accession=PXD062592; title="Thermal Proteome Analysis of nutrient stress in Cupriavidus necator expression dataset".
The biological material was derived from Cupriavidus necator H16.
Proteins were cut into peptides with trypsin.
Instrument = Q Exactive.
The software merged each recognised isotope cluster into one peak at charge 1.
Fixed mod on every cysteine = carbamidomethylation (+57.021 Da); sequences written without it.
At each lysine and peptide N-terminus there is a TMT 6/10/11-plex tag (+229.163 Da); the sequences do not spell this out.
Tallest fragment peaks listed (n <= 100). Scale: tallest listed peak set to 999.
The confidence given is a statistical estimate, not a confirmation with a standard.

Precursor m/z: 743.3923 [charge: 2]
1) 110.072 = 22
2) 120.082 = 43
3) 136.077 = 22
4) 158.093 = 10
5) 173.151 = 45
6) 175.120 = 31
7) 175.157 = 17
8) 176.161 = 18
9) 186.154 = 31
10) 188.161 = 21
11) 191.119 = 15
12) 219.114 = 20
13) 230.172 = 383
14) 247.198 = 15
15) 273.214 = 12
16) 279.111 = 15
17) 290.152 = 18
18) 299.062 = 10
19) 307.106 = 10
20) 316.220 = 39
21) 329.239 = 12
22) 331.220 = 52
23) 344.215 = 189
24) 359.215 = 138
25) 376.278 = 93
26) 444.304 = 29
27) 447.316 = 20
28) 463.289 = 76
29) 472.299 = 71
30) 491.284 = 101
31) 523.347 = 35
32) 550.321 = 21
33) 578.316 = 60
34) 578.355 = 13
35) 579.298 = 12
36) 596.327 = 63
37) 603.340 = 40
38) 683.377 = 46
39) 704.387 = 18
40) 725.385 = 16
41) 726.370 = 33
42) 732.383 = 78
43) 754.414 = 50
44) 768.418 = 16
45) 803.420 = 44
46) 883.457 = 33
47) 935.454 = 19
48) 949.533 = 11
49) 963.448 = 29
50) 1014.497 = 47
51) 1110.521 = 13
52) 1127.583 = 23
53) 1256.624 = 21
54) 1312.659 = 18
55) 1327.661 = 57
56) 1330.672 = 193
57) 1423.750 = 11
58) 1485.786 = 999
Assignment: EIMEACFK (almost certain)
Modifications: only the fixed ones
Formula: C60[13C]8H110N12[15N]2O18S2
Calculated mass: 1484.7773 Da
Explained intensity: 63%
Bonds covered: 7 of 7
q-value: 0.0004
Precursor neutral mass: 1484.770 Da
Order taken from the database: none
Identified fragments: 376.278 y1 | 523.347 y2 | 683.377 y3 | 754.414 y4 | 883.457 y5 | 1014.497 y6 | 1127.583 y7 | 359.215 b1 | 472.299 b2 | 603.340 b3 | 732.383 b4 | 803.420 b5 | 963.448 b6 | 1110.521 b7 | 331.220 a1 | 444.304 a2 | 704.387 a4 | 935.454 a6 | 1485.786 parent | 120.082 immonium F | 230.172 intact tag